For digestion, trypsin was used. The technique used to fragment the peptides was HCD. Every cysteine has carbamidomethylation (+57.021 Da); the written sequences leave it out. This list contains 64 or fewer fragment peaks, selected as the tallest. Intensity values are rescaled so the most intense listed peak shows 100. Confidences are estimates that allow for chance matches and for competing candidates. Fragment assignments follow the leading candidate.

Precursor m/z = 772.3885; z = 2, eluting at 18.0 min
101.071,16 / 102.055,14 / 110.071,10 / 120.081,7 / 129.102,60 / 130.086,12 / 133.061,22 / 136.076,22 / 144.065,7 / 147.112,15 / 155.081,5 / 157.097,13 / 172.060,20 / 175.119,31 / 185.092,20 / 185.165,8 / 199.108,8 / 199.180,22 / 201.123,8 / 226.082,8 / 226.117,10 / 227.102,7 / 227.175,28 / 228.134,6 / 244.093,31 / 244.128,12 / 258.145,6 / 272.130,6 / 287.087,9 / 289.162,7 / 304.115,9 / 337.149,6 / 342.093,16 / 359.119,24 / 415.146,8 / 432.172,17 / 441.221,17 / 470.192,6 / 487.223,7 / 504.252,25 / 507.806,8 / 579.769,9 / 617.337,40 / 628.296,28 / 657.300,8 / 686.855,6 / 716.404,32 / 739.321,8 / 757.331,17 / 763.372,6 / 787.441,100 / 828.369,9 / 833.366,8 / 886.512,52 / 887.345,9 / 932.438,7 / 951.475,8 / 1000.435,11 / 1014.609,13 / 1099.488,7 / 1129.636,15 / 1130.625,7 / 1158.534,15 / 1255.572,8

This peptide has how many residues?
13 residues.

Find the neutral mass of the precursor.
That works out to 1542.762 Da: (m/z − 1.00728) × 2.

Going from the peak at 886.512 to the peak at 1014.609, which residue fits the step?
Gap: 128.097 | Match: lysine (K) | Residue mass: 128.095

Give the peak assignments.
175.119 (y1); 289.162 (y2); 504.252 (y4); 617.337 (y5); 716.404 (y6); 787.441 (y7); 886.512 (y8); 1014.609 (y9); 507.806 (y9(2+)); 1129.636 (y10); 686.855 (y12(2+)); 172.060 (b1); 287.087 (b2); 415.146 (b3); 757.331 (b6); 828.369 (b7); 487.223 (y4-NH3); 739.321 (b6-H2O); 144.065 (a1); 201.123 (internal LS); 244.093 (internal DQ); 244.128 (internal DK); 359.119 (internal DQD); 101.071 (Imm-Q); 102.055 (Imm-E)

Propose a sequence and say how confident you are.
(+42.01)-EDQDKVAVLSQNR
Confidence: 0.99